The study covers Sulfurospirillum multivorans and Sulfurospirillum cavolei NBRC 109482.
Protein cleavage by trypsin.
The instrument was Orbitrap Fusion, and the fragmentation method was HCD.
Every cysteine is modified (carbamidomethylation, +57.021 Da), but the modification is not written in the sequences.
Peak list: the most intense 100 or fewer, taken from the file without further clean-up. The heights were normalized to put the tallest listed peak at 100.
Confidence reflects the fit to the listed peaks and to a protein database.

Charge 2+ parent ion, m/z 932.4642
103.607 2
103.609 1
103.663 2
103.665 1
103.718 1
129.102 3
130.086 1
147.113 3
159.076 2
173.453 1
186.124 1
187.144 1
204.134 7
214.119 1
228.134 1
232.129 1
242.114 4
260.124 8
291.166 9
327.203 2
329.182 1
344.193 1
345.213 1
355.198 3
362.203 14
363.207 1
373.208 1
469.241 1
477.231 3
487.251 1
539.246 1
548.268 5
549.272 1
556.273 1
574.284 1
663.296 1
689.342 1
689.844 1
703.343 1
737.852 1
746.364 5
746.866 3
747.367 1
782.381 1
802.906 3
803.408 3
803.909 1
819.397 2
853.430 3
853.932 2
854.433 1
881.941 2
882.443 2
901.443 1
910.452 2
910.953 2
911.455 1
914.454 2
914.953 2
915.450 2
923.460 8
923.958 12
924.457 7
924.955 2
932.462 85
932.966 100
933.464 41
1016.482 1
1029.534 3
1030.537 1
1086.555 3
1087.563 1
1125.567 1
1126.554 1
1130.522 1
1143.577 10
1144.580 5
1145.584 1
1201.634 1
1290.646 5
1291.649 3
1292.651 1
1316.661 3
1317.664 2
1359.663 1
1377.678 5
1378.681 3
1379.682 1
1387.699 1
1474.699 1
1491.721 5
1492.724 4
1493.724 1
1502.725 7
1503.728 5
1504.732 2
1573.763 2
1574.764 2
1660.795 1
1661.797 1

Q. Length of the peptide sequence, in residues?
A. Residues: 19.

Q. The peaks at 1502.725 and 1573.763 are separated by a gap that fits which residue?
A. The gap equals 71.038 and corresponds to alanine (A), which has a residue mass of 71.037.

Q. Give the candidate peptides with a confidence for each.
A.
1. TGTINSFGGPIRDADASGK (99%)

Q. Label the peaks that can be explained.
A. precursor++ M+1 = 932.97, precursor++ = 932.46, precursor++ M+2 = 933.46, y4 = 362.20, precursor-NH3++ = 923.96, y12 = 1143.58, y3 = 291.17, precursor-H2O++ = 923.46, b3 = 260.12, y2 = 204.13, precursor-NH3++ M+1 = 924.46, b15 = 1502.73, y13 = 1290.65, y15 = 1491.72, y12 M+1 = 1144.58, y6 = 548.27, y14 = 1377.68, y15++ = 746.36, b15 M+1 = 1503.73, b3-H2O = 242.11, y15 M+1 = 1492.72, y16++ = 802.91, y14 M+1 = 1378.68, y11 = 1086.56, y16++ M+1 = 803.41, y13 M+1 = 1291.65, b4-H2O = 355.20, b13 = 1316.66, y1-H2O = 129.10, y10 = 1029.53, y1 = 147.11, y17++ = 853.43, y5 = 477.23, y15++ M+1 = 746.87, y8 = 819.40, y17++ M+1 = 853.93, precursor-NH3++ M+2 = 924.96, b16 = 1573.76, b13 M+1 = 1317.66, y18++ = 881.94, b16 M+1 = 1574.76, y18++ M+1 = 882.44, b15 M+2 = 1504.73, b2 = 159.08, y4 M+1 = 363.21, a4 = 345.21, y14++ = 689.34, y7 = 663.30, y10 M+1 = 1030.54, b4 = 373.21, b5-H2O = 469.24, y1-NH3 = 130.09, y11 M+1 = 1087.56, b6-H2O = 556.27, y2-H2O = 186.12, y15-NH3 = 1474.70, b17 = 1660.80, b17 M+1 = 1661.80, y4-H2O = 344.19, y15 M+2 = 1493.72, b14 = 1387.70, y12-H2O = 1125.57, b7-H2O = 703.34, y6 M+1 = 549.27, b5 = 487.25, y12-NH3 = 1126.55, y12 M+2 = 1145.58, b12 = 1201.63, b6 = 574.28, y15++ M+2 = 747.37, y17++ M+2 = 854.43, y14++ M+1 = 689.84, int. IN = 228.13, y13 M+2 = 1292.65, y14 M+2 = 1379.68, int. TIN = 329.18, y16++ M+2 = 803.91, a3 = 232.13, y15-NH3++ = 737.85, y14-H2O = 1359.66

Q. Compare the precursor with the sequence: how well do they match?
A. Since the calculated m/z is 932.4634, the error works out to +0.9 ppm.